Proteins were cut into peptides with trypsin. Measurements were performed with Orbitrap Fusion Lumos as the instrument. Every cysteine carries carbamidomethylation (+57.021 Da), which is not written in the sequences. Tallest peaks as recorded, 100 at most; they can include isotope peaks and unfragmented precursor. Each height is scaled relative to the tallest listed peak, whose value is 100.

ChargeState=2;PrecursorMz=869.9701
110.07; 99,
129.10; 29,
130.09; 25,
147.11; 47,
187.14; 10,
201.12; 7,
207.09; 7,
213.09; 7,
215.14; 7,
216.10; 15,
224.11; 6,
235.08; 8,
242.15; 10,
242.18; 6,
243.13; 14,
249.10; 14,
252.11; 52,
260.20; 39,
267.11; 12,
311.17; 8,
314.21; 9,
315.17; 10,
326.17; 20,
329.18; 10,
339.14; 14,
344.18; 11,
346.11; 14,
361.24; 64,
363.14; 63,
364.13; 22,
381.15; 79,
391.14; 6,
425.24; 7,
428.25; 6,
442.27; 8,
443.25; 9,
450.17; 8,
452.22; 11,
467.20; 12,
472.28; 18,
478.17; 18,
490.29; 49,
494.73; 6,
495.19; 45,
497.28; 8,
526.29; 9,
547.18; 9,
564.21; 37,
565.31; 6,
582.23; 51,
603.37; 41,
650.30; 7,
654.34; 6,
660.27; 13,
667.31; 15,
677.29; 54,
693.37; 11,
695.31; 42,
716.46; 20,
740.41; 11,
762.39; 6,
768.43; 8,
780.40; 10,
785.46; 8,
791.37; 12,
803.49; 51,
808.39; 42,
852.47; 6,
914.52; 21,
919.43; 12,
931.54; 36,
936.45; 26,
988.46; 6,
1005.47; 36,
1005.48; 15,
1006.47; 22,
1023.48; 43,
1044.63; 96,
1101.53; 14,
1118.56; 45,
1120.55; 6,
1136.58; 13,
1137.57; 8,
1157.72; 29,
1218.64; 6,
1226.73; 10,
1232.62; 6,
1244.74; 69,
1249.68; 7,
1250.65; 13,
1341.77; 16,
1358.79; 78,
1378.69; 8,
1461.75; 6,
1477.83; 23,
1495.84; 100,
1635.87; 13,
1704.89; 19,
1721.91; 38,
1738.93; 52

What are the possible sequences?
* NEHNSILQSLLETLK: 99%

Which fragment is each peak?
110.07: imm. H, 129.10: y1-H2O, 130.09: y1-NH3, 147.11: y1, 187.14: int(TL-CO), 201.12: int(SI), 215.14: int(TL), 216.10: a2, 224.11: int(HN-CO), 242.15: int(LQ), 242.18: y2-H2O, 243.13: int(LE), 249.10: int(EH-H2O), 252.11: int(HN), 260.20: y2, 267.11: int(EH), 314.21: int(SIL), 315.17: int(NSI), 326.17: int(LET-H2O), 329.18: int(LQS), 339.14: int(HNS), 344.18: int(LET), 361.24: y3, 363.14: b3-H2O, 364.13: b3-NH3, 381.15: b3, 428.25: int(NSIL), 442.27: int(SILQ), 452.22: int(HNSI), 467.20: a4, 472.28: y4-H2O, 478.17: b4-NH3, 490.29: y4, 495.19: b4, 582.23: b5, 603.37: y5, 677.29: b6-H2O, 695.31: b6, 716.46: y6, 780.40: a7, 791.37: b7-NH3, 803.49: y7, 808.39: b7, 914.52: y8-NH3, 919.43: b8-NH3, 931.54: y8, 936.45: b8, 1005.48: b9-H2O, 1023.48: b9, 1044.63: y9, 1118.56: b10-H2O, 1136.58: b10, 1157.72: y10, 1226.73: y11-H2O, 1232.62: b11-NH3, 1244.74: y11, 1341.77: y12-NH3, 1358.79: y12, 1378.69: b12, 1477.83: y13-H2O, 1495.84: y13, 1738.93: prec

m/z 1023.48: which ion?
That's b9 at m/z 1023.48, in other words the first 9 residues (NEHNSILQS), charge 1+.

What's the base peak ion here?
Ion y13 is the peak at m/z 1495.84: the last 13 residues (HNSILQSLLETLK), charge 1+.

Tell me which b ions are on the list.
b3, b4, b5, b6, b7, b8, b9, b10 and b12.

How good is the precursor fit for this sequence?
theoretical_mz=869.9703; error=-0.3 ppm.